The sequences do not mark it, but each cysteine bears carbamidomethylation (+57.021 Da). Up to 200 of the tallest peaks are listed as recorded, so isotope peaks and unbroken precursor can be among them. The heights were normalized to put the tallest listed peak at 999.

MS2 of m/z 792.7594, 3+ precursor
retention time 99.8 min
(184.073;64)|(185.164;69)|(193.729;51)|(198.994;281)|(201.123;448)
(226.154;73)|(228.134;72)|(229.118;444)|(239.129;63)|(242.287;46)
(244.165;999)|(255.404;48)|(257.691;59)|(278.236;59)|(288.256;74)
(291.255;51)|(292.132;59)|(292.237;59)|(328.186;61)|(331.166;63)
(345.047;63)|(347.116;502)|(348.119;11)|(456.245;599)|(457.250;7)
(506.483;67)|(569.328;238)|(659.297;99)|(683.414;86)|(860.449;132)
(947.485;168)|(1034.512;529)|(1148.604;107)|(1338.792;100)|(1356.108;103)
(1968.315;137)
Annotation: 201.123: a2, 226.154: y2-H2O, 228.134: internal VQ, 229.118: b2, 244.165: y2, 328.186: b3, 456.245: b4, 457.250: b4 iso1, 569.328: b5, 860.449: y8, 947.485: y9, 1034.512: y10
Shortlist:
1. DLVQLLFDTALLSSGFSLPDPK: high
Modified residues: none; Formula: C110H174N24O34; Precursor error: -2.5 ppm; Matched intensity: 62%; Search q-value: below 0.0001; Measured neutral mass: 2375.256 Da; Residues the ladder does not order: D1-L2, L6-L12, G15-D20, P21-K22

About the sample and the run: Taxonomy: Schistosoma mansoni. The sample: material: esophageal fragment of adult worm; time: adult, 45 days after mouse infection. Enzyme: trypsin. Instrument for these spectra: Q Exactive HF.